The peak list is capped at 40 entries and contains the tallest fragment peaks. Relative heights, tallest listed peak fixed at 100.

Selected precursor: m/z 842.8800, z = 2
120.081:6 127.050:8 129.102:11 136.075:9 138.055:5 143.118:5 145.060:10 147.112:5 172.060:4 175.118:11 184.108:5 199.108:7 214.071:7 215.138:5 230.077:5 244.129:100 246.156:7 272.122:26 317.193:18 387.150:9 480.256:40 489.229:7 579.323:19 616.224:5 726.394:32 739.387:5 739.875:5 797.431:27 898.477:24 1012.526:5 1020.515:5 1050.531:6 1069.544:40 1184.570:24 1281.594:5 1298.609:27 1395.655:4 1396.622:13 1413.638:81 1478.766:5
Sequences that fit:
- D[Carbamidomethyl]VDNDGNTAFVYAAR - 0.40
- [Carbamidomethyl]-DVDNDGNTAFVYAAR - 0.30
- something else - 0.30
Localization is not certain.
Neutral mass: 1683.745 Da
Fragment assignments (first sequence):
120.081 6 immonium F
127.050 8 unassigned
129.102 11 unassigned
136.075 9 immonium Y
138.055 5 unassigned
143.118 5 unassigned
145.060 10 a1
147.112 5 unassigned
172.060 4 unassigned
175.118 11 y1
184.108 5 unassigned
199.108 7 unassigned
214.071 7 unassigned
215.138 5 unassigned
230.077 5 int. DN
244.129 100 a2
246.156 7 y2
272.122 26 b2
317.193 18 y3
387.150 9 b3
480.256 40 y4
489.229 7 unassigned
579.323 19 y5
616.224 5 b5
726.394 32 y6
739.387 5 unassigned
739.875 5 unassigned
797.431 27 y7
898.477 24 y8
1012.526 5 y9
1020.515 5 unassigned
1050.531 6 unassigned
1069.544 40 y10
1184.570 24 y11
1281.594 5 y12-NH3
1298.609 27 y12
1395.655 4 unassigned
1396.622 13 y13-NH3
1413.638 81 y13
1478.766 5 unassigned

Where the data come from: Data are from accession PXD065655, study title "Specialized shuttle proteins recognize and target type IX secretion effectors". Taxon: Flavobacterium johnsoniae. Enzyme used for proteolysis: trypsin. The mass spectrometer was Q Exactive Plus. Fragment peaks have been charge-reduced to 1+ wherever their charge could be determined.